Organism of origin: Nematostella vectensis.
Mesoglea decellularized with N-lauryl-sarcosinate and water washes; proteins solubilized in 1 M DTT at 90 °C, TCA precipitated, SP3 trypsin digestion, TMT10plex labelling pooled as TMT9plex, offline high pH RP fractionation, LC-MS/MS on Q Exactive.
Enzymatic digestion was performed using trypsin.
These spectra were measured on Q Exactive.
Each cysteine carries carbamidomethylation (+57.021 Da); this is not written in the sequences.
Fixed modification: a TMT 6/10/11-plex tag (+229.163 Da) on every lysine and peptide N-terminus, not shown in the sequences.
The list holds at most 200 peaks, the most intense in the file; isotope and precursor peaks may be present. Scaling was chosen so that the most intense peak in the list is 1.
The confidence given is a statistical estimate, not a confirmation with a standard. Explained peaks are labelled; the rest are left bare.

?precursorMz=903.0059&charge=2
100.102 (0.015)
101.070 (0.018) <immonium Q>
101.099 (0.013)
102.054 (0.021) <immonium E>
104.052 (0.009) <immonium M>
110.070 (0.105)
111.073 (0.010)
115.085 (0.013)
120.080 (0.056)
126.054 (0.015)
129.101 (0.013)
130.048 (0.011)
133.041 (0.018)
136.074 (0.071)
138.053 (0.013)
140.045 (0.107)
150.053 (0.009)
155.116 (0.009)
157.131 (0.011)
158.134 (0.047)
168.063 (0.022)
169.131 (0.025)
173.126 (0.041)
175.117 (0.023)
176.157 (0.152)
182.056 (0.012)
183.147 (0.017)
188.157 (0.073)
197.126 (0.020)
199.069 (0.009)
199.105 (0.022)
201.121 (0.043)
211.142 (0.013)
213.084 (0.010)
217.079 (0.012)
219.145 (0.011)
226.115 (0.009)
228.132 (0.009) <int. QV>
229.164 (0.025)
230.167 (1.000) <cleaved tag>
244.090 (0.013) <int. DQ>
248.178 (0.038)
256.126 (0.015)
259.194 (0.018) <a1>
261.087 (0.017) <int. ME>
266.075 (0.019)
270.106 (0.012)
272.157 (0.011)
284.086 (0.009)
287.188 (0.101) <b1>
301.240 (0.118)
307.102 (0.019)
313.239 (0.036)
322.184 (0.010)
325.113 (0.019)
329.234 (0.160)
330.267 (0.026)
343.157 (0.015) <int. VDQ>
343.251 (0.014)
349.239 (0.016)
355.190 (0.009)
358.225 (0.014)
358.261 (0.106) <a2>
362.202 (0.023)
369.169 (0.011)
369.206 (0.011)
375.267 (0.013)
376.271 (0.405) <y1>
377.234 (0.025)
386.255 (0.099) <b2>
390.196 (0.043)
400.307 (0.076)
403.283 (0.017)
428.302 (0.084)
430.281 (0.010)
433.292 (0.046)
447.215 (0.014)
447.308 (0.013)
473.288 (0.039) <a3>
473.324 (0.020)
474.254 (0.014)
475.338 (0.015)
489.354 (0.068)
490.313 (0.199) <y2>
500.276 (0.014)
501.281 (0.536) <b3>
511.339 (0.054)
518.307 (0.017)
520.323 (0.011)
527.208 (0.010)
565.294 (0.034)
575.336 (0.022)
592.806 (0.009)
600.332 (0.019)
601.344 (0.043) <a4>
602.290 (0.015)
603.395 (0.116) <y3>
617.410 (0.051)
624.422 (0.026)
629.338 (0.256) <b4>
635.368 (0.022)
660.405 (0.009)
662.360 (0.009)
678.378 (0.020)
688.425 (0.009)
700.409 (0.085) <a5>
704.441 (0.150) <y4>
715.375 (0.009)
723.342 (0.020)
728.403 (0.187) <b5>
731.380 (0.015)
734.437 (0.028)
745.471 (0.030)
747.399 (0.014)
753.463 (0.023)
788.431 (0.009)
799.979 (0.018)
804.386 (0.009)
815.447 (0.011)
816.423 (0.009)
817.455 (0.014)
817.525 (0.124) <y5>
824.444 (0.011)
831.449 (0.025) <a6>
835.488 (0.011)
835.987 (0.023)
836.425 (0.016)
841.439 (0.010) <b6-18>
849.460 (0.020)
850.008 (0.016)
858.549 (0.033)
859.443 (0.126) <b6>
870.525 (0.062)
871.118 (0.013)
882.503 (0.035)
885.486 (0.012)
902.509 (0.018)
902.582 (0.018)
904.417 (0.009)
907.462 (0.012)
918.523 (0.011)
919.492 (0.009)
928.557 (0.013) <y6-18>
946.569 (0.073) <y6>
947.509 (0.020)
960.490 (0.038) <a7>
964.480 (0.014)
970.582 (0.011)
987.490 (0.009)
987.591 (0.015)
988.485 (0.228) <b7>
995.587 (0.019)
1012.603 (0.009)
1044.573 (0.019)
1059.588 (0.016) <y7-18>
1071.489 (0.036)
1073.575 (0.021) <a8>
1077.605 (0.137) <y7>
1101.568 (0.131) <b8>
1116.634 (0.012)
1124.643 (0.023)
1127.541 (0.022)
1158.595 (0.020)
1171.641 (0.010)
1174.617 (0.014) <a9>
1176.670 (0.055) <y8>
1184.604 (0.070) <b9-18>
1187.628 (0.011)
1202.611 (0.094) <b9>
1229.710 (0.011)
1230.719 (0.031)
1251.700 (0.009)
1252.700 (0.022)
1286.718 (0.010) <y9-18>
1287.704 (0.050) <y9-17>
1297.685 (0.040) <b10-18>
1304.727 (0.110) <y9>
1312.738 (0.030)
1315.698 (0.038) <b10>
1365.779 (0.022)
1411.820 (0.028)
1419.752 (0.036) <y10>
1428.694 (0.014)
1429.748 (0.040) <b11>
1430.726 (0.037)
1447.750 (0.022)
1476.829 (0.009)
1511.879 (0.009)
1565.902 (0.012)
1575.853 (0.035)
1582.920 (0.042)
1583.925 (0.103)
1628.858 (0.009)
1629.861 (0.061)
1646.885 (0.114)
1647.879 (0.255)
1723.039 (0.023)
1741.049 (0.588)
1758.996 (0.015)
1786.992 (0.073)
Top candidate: GVDQVMELTLNK (confidence 90%)
Modifications: only the fixed ones; Molecular formula: C73[13C]8H139N17[15N]2O24S; Monoisotopic mass: 1804.0170 Da; Bond coverage: 11 of 11; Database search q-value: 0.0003; Protein match: Mitochondrial fission process protein 1 (NEMVEDRAFT_v1g242931, A7S533); Protein's organism: Nematostella vectensis